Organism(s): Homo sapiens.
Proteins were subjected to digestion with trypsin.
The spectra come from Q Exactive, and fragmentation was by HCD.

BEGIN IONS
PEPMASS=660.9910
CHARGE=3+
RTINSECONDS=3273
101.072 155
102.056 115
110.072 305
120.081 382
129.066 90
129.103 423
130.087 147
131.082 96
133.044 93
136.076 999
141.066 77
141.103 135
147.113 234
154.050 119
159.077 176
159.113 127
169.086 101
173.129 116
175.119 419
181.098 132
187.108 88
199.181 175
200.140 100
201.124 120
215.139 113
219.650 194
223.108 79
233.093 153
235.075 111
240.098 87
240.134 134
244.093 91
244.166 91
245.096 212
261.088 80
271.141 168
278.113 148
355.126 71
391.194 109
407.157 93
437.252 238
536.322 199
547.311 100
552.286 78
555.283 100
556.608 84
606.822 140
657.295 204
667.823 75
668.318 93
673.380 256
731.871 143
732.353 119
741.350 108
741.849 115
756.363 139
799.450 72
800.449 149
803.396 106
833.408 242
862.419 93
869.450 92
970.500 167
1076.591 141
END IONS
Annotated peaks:
Q immonium 101.072
E immonium 102.056
H immonium 110.072
a2 131.082
C(cam) immonium 133.044
Y immonium 136.076
b2-18 141.066
b2 159.077
y1 175.119
b3-18 240.134
int QDY 407.157
y3 437.252
y4 536.322
y8(2+) 555.283
y10-18(2+) 667.823
y10-17(2+) 668.318
y5 673.380
y11(2+) 741.350
y11(2+) 13C 741.849
y6 833.408
y12(2+) 862.419
Best match: ASVK(+114.04)EQDYLC(+57.02)HVYVR
Certainty: firm
Could also be: none
Theoretical neutral mass: 1979.9523 Da | Precursor mass error: -0.6 ppm | Bonds covered: 9 of 14 | Protein match: Synaptobrevin homolog YKT6 (YKT6, O15498) | Measured neutral mass: 1979.951 Da